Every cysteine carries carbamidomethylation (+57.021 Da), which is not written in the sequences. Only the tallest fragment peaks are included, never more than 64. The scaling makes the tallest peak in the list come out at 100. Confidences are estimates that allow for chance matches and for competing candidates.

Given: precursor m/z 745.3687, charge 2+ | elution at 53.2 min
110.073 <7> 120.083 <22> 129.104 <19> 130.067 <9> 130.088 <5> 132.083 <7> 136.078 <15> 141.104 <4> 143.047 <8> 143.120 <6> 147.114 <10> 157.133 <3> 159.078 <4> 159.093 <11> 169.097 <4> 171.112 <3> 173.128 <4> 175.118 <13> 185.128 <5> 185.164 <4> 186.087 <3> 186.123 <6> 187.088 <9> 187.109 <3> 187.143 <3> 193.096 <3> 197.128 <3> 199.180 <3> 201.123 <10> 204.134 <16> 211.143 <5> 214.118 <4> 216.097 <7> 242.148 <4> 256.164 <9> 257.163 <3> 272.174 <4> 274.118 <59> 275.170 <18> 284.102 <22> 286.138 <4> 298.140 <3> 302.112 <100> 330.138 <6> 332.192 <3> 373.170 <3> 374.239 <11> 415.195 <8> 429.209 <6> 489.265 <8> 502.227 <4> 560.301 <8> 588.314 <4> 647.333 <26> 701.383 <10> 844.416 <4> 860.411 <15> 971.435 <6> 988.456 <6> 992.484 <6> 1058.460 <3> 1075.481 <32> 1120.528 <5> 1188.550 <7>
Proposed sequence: DWISQNVSADVAGK [99%]
Elemental formula: C64H100N18O23 | Precursor error: +1.3 ppm | Bonds covered: 10 of 13 | Protein match: Triosephosphate isomerase (PTTT1_LOCUS40567, A0A8J9T2Y1) | Residues the ladder does not order: D1-W2, Q5-V7
Explained peaks: 130.088: y1-17; 147.114: y1; 159.093: imm(W); 171.112: internal VA; 173.128: internal IS-28; 186.123: y2-18; 187.109: y2-17; 201.123: internal IS; 204.134: y2; 214.118: internal NV; 216.097: internal SQ; 274.118: a2; 275.170: y3; 284.102: b2-18; 286.138: internal ADV; 302.112: b2; 330.138: internal SQN; 373.170: internal VSAD; 374.239: y4; 415.195: b3; 429.209: internal SQNV; 489.265: y5; 502.227: b4; 560.301: y6; 647.333: y7

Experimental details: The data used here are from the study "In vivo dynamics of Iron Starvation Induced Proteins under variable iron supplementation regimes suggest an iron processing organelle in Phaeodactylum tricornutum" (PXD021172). The sample was obtained from Phaeodactylum tricornutum. Sample details: material: cells. Protease: trypsin. Spectrometer: Q Exactive Plus.